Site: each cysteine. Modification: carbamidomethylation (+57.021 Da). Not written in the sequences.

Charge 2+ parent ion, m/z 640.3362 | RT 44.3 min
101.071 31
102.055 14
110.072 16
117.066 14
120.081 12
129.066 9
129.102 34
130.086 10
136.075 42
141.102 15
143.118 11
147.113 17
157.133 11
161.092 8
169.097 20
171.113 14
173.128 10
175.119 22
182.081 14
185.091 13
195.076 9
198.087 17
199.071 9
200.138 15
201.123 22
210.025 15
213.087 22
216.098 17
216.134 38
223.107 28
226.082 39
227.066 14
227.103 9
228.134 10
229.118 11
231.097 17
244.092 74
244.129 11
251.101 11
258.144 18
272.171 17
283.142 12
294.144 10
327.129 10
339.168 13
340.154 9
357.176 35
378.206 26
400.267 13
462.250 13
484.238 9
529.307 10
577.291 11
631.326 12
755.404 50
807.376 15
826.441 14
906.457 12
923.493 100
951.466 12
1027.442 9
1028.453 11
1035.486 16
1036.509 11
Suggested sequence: QDLPAPEEKPR
Match probability: 99%
Modifications: none; Formula: C55H90N16O19; Calculated mass: 1278.6568 Da; Precursor error: +0.8 ppm; Matched intensity: 53%; Bond coverage: 8 of 10; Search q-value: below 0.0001; Order not fixed by the main ion series: Q1-D2, P6-E7
Fragment ions: y1 175.119, y2 272.171, y3 400.267, y4 529.307, y6 755.404, y6(2+) 378.206, y7 826.441, y8 923.493, y8(2+) 462.250, b2 244.092, b3 357.176, b2-H2O 226.082, b2-NH3 227.066, b3-H2O 339.168, b3-NH3 340.154, a1 101.071, a2 216.098, precursor-H2O(2+) 631.326, int PA-CO 141.102, int PA 169.097, int DL-CO 201.123, int PE 227.103, int DL 229.118, int EK 258.144, int PEEK 484.238, immonium E 102.055

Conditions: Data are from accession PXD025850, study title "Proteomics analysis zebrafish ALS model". Organism(s): Danio rerio. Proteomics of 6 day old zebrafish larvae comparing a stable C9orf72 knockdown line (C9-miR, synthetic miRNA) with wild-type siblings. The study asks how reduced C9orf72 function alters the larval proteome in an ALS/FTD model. Sample details: material: whole larvae; time: 6 days post fertilization. Digest: trypsin. Analysis was carried out on Q Exactive.